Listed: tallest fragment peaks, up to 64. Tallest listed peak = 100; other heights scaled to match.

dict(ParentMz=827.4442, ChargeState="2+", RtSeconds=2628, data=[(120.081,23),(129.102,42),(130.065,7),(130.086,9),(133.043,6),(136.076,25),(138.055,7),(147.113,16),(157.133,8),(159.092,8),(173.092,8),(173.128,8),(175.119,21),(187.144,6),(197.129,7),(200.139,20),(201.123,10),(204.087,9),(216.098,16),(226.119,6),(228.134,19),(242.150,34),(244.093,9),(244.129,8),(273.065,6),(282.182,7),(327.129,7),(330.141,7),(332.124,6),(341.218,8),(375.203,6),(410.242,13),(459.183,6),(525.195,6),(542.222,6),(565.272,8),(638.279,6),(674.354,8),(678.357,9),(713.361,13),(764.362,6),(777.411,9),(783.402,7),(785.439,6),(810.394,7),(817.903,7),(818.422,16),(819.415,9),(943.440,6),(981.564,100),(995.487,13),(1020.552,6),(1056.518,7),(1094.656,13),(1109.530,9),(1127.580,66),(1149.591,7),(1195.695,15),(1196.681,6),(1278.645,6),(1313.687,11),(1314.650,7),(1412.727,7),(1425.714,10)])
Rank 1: IQVSVPAGIDNGQSIR (prob. 90%)
Modified residues: none
Matched intensity: 21%
Bond coverage: 5 of 15
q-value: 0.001
Explained peaks:
y1 +R: 175.119
y6: 674.354
y11: 1127.580
y13 +SV: 1313.687
b2 +IQ: 242.150
b3 +V: 341.218
b4-H2O: 410.242
int. PAG: 226.119

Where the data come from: The digestion used trypsin.